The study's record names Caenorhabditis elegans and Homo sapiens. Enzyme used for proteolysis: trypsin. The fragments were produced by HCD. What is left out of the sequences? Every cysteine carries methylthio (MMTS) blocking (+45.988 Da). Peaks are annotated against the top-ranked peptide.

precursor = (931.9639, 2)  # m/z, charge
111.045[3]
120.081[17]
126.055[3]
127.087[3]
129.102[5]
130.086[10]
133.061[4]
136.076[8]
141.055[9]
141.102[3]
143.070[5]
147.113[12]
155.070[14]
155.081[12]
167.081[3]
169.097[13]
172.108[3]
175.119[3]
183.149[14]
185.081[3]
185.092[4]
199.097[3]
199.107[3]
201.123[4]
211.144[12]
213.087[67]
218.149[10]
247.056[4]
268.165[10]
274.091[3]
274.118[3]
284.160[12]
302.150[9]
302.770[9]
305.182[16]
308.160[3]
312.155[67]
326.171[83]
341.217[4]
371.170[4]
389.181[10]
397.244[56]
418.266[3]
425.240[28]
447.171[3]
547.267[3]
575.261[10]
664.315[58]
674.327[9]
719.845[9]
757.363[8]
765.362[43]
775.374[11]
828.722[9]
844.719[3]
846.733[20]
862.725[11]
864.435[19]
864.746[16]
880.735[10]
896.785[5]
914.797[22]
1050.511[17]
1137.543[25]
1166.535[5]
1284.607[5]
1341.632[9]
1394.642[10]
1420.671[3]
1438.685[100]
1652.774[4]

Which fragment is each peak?
147.113 (y1), 218.149 (y2), 305.182 (y3), 418.266 (y4), 664.315 (y6), 765.362 (y7), 864.435 (y8), 1050.511 (y9), 1137.543 (y10), 1284.607 (y11), 1341.632 (y12), 1438.685 (y13), 719.845 (y13++), 1652.774 (y15), 211.144 (b2), 326.171 (b3), 425.240 (b4), 129.102 (y1-H2O), 130.086 (y1-NH3), 201.123 (y2-NH3), 1420.671 (y13-H2O), 308.160 (b3-H2O), 183.149 (a2), 397.244 (a4), 127.087 (int. PG-CO), 155.081 (int. PG), 185.092 (int. PD-CO), 199.107 (int. TP), 213.087 (int. PD), 247.056 (int. PC), 274.118 (int. SW), 302.150 (int. PGF), 312.155 (int. PDV), 389.181 (int. PGFS), 447.171 (int. VTPC), 575.261 (int. PGFSW), 674.327 (int. PGFSWV), 120.081 (imm(F))

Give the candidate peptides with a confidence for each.
1. IPDVPGFSWVTPCISAK | near certain, 99%

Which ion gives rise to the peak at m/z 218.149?
m/z 218.149 is labelled y2, which refers to the last 2 residues (AK), charge 1+.

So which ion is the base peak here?
Identity of m/z 1438.685: y13 - the last 13 residues (PGFSWVTPCISAK), charge 1+.

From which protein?
Arginase-1 (ARG1, P05089, Homo sapiens), residues 156 to 172.

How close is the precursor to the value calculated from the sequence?
Calc. m/z 931.9626, error +1.4 ppm.